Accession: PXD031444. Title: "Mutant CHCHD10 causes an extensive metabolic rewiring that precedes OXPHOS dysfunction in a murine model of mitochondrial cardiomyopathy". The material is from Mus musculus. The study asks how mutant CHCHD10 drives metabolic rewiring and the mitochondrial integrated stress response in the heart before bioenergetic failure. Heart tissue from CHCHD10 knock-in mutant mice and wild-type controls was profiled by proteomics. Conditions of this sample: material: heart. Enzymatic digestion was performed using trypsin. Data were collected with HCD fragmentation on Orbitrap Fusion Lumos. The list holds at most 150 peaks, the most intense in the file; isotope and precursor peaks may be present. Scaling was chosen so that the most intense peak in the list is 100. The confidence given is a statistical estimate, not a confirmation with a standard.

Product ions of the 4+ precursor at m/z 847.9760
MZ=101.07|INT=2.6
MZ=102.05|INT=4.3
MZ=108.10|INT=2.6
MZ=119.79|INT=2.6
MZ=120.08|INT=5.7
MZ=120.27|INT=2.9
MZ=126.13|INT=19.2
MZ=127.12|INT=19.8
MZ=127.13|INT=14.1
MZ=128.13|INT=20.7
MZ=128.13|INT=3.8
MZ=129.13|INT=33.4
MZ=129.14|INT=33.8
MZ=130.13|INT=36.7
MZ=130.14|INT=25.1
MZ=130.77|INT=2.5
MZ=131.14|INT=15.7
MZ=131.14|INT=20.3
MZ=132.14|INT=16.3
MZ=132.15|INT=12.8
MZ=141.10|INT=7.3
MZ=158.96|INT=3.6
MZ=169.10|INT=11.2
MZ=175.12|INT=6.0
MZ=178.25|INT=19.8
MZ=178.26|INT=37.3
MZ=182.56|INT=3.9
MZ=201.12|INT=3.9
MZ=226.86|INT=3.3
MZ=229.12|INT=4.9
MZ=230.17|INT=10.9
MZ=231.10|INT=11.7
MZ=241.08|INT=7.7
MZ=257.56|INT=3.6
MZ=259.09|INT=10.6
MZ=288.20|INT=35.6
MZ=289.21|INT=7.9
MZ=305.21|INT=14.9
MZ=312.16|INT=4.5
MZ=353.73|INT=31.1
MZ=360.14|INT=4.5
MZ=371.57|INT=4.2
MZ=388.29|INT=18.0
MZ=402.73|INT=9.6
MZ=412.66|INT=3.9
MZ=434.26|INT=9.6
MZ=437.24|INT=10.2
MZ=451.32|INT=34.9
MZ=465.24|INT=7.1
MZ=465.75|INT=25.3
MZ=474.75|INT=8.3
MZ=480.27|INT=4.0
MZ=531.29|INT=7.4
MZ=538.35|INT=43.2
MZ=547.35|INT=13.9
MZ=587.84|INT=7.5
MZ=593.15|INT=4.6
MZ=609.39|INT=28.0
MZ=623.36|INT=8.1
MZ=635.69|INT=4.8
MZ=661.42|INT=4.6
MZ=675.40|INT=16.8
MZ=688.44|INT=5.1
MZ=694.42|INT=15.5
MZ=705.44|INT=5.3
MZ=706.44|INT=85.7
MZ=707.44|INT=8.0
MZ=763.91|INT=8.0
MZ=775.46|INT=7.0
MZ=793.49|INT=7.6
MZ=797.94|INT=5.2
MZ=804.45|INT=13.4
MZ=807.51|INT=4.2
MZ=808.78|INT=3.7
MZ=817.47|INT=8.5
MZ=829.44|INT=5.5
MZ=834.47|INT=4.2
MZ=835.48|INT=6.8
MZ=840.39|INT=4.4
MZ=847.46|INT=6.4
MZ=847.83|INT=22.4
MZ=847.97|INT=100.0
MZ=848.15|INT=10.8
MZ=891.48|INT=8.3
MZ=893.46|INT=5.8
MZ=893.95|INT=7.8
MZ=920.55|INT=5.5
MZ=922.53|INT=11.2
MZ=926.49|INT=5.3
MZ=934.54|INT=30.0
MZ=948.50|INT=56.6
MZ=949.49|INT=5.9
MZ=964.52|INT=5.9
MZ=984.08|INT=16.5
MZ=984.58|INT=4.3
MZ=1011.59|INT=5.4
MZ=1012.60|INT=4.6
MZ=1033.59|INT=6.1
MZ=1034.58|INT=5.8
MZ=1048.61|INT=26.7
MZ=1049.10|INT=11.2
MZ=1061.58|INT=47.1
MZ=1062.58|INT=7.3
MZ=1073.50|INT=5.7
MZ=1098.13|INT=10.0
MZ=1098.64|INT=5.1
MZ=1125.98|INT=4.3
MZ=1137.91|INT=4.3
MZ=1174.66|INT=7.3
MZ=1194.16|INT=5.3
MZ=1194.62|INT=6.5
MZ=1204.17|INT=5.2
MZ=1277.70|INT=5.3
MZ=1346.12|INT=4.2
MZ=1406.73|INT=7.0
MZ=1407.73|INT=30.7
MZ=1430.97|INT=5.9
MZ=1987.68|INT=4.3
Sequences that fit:
  (tmtpro)-ELQESGLIFNK(tmtpro)VEVTEEEPASK(tmtpro) 99%
PTMs: a TMTpro tag on the N-terminus, a TMTpro tag on K11 and a TMTpro tag on K22
Theoretical neutral mass: 3387.8595 Da
Mass error: +4.5 ppm
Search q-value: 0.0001
From protein: Surfeit locus protein 6 (Surf6, P70279)
Fragment annotation: 101.07: imm. Q; 102.05: imm. E; 120.08: imm. F; 126.13: reporter; 127.12: reporter; 127.13: reporter; 128.13: reporter; 128.13: reporter; 129.13: reporter; 129.14: reporter; 130.13: reporter; 130.14: reporter; 131.14: reporter; 131.14: reporter; 132.14: reporter; 132.15: reporter; 141.10: int. PA-CO; 169.10: int. PA; 201.12: int. VT; 229.12: int. VE; 231.10: int. TE; 241.08: int. EE-H2O; 259.09: int. EE; 305.21: whole tag; 353.73: y4++; 360.14: int. TEE; 434.26: b1; 451.32: y1; 538.35: y2; 547.35: b2; 609.39: y3; 661.42: int. K(tmtpro)VE; 675.40: b3; 688.44: y4-H2O; 694.42: int. FNK(tmtpro); 706.44: y4; 707.44: y4 13C; 775.46: int. NK(tmtpro)VE; 793.49: int. FNK(tmtpro)V; 804.45: b4; 807.51: int. IFNK(tmtpro); 817.47: y5-H2O; 835.48: y5; 891.48: b5; 934.54: b11++; 948.50: b6; 949.49: b6 13C; 964.52: y6; 984.08: b12++; 984.58: b12++ 13C; 1033.59: a7; 1034.58: y13++; 1048.61: b13++; 1061.58: b7; 1062.58: b7 13C; 1098.13: b14++; 1098.64: b14++ 13C; 1174.66: b8; 1194.62: y8; 1204.17: b16-H2O++; 1277.70: b17++